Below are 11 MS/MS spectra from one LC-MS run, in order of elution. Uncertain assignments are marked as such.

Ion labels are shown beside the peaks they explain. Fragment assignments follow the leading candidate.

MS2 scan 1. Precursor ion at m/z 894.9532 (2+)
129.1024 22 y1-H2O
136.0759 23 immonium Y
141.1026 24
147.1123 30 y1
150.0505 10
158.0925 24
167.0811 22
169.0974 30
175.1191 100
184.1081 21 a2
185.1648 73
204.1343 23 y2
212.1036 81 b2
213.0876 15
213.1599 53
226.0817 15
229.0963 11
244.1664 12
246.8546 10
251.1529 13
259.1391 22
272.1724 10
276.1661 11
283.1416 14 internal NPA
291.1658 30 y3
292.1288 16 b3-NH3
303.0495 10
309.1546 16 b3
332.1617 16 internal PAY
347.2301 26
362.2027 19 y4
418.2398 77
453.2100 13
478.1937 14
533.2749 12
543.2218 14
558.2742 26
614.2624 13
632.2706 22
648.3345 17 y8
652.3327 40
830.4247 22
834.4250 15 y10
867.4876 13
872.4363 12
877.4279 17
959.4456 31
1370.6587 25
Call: PNPAYNNALSVGSAAASGK
Conf.: 90%

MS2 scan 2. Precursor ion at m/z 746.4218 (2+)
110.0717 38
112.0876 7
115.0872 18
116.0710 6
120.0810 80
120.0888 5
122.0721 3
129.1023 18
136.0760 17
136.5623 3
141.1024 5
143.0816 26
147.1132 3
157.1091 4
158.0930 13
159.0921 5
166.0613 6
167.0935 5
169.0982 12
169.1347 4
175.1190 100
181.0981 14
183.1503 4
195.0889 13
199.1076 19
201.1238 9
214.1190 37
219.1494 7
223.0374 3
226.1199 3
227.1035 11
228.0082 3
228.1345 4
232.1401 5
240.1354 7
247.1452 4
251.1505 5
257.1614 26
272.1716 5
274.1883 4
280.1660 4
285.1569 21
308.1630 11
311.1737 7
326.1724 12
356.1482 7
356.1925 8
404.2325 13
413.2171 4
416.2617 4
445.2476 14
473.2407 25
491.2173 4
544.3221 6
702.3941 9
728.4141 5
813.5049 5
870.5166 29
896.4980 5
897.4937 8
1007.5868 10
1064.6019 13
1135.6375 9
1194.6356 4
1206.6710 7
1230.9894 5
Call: no confident match

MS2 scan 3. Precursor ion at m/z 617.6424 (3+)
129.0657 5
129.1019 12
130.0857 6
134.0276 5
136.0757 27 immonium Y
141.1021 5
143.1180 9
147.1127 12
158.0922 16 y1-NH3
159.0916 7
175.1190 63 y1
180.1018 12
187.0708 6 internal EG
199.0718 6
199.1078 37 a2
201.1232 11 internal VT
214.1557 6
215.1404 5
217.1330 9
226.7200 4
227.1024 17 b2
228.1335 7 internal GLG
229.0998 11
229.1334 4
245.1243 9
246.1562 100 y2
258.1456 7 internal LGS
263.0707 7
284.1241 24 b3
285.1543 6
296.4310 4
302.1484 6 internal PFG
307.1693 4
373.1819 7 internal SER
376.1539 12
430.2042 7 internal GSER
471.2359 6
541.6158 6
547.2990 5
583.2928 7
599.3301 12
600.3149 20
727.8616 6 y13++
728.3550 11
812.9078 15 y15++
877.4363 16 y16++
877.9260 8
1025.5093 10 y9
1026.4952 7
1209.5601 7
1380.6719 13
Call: PEGLGSERPFGVTYDAR
Conf.: 90%

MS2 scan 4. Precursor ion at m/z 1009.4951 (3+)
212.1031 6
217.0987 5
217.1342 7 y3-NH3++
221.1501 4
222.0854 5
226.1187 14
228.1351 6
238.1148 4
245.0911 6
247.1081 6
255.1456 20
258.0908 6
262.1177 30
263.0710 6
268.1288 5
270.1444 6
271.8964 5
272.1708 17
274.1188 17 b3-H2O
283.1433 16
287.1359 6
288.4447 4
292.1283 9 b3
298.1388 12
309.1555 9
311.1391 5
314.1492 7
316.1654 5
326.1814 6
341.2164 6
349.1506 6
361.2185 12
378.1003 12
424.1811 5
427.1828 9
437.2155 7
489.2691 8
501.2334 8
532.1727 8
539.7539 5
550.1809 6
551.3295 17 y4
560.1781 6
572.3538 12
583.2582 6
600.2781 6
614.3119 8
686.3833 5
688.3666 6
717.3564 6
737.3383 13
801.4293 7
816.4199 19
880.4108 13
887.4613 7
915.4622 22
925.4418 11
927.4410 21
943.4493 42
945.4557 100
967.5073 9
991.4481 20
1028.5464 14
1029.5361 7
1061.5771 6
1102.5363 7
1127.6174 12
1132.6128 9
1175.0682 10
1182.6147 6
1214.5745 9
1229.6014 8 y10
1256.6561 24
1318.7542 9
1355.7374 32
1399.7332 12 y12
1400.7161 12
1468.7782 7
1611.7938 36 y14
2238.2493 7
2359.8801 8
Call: FGSVGSAAPGPGQYHPDAVASLEYDTFKR isolated at M+2
Conf.: 55%
Alternative assignments: FGSVGSAAPGPGQ(+0.98)YHPDAVASLEYDTFKR isolated at M+1 (5%); something else (40%)
Deamidation and a 13C precursor both add about 1 Da.

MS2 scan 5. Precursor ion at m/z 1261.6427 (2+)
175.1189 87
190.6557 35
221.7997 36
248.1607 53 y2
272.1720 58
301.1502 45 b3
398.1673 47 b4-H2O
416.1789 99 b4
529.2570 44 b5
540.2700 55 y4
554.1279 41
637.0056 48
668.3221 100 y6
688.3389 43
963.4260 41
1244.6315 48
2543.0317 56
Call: DGKDIELEAGQSIVVEAVGAEYTK isolated at M+1
Conf.: 85%
Alternative assignments: something else (15%)

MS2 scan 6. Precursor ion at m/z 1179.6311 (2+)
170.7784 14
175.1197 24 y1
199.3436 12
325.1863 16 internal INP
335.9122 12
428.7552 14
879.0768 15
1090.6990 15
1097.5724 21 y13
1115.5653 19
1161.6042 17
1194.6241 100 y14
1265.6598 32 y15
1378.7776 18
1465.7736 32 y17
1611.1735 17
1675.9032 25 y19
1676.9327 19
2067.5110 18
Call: LGGGGGGINPLSIAPPLGPSGAGAASGR
Conf.: 60%
Alternative assignments: something else (40%)

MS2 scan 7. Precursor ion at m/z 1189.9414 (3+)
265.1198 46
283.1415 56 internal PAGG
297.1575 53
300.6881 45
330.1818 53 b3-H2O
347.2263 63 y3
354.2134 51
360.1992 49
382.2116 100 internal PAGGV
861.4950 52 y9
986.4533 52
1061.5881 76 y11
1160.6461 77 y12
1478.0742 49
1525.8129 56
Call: FTVTQPDGNTADASGLYTVSPAGGVVEAGATATITVK isolated at M+1
Conf.: 55%
Alternative assignments: something else (45%)

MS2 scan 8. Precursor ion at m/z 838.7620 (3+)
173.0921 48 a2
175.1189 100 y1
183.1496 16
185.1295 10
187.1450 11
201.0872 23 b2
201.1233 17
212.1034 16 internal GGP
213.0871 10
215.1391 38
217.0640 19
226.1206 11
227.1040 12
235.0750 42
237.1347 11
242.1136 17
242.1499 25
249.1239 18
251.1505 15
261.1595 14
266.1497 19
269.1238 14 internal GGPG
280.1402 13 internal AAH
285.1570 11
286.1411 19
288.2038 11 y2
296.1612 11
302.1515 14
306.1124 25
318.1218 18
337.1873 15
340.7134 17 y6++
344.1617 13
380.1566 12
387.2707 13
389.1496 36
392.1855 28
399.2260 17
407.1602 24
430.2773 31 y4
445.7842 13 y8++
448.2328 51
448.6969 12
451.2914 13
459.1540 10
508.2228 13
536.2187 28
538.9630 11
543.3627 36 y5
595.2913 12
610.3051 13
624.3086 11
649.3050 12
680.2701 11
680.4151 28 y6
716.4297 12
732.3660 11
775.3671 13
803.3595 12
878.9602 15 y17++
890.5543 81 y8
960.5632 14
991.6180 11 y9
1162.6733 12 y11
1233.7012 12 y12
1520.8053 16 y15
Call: AEGGPGM(+15.99)AAHVTDAAGNTPLHLAALR
Conf.: 90%

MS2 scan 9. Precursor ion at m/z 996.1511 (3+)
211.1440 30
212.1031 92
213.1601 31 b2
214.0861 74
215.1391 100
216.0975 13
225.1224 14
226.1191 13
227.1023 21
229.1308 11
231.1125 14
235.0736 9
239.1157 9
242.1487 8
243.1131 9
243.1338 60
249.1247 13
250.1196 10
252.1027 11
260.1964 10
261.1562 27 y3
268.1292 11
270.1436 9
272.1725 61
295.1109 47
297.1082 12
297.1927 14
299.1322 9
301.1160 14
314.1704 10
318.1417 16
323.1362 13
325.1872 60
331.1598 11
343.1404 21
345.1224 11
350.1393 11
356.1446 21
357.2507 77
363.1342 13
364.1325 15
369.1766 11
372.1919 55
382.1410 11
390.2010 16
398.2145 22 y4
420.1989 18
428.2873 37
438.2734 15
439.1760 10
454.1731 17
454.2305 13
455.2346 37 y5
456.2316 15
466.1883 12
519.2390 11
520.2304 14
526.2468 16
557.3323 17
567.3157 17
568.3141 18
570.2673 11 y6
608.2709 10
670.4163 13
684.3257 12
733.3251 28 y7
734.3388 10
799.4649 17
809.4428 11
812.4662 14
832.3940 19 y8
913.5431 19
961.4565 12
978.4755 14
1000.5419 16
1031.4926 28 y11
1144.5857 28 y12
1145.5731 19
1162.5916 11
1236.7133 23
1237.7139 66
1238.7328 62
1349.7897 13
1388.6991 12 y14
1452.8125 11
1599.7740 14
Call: VIADPTSTPGMANMPNMLLGAAVYDGHGGK isolated at M+1
Conf.: 75%
Alternative assignments: VIADPTSTPGMAN(+0.98)MPNMLLGAAVYDGHGGK (10%); something else (15%)
Deamidation and a 13C precursor both add about 1 Da.

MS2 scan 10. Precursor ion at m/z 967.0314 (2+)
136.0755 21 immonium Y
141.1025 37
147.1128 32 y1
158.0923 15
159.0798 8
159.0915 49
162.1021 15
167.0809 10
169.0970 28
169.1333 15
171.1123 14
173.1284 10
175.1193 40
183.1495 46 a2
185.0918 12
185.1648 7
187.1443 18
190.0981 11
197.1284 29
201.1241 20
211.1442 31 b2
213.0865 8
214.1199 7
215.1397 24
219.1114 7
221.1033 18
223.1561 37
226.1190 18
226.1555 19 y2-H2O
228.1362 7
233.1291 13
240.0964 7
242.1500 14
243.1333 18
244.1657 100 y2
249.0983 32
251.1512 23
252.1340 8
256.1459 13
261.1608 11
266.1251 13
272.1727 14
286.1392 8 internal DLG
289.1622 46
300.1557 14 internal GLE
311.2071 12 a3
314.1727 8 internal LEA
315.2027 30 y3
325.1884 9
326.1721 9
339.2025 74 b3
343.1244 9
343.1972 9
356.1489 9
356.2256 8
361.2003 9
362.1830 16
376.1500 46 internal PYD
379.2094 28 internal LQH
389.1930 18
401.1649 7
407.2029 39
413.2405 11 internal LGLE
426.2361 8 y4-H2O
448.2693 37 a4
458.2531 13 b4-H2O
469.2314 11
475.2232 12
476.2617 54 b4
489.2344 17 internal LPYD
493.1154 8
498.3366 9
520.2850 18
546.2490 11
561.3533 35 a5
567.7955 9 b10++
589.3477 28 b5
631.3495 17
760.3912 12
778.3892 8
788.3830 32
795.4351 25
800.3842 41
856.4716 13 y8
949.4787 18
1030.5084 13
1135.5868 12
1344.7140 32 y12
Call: PLQHLPYDLGLELEAPK
Conf.: 99%

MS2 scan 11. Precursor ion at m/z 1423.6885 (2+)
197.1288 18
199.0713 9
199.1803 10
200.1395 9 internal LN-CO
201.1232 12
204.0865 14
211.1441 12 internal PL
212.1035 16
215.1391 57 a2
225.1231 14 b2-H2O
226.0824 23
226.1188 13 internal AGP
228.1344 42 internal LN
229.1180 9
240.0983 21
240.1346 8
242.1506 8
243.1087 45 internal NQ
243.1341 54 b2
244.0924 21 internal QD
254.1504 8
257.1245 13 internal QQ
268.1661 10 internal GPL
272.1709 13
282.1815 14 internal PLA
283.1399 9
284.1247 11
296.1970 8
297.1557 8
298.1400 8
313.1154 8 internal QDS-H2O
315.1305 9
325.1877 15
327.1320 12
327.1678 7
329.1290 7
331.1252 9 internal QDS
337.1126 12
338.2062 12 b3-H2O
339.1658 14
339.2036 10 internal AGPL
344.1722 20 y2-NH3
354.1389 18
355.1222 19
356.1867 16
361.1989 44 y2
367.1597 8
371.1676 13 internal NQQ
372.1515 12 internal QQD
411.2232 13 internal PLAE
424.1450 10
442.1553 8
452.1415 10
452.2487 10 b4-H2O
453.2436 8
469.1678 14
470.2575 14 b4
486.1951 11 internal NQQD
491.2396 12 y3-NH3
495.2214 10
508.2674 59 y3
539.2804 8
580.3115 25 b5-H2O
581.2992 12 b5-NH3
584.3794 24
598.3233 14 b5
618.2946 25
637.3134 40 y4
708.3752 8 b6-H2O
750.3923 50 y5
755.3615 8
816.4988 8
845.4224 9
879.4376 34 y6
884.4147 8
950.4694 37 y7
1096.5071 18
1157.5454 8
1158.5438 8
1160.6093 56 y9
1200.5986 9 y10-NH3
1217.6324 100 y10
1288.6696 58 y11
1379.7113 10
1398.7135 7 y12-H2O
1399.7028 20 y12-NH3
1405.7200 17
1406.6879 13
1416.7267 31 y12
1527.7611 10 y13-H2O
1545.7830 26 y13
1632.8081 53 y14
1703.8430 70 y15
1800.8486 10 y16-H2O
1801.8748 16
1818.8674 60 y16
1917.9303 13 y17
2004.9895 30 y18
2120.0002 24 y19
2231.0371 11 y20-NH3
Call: ELLNQQDSVDASEQAGPLAEIEFWR isolated at M+1
Conf.: 95%

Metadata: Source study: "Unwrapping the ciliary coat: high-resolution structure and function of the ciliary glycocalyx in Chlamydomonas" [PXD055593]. The sample was sourced from Chlamydomonas reinhardtii. The sample: strain: M32; genotype: wild type; material: isolated cilia. The digestion used trypsin. Peptides were fragmented with HCD and the spectra were recorded on Q Exactive HF.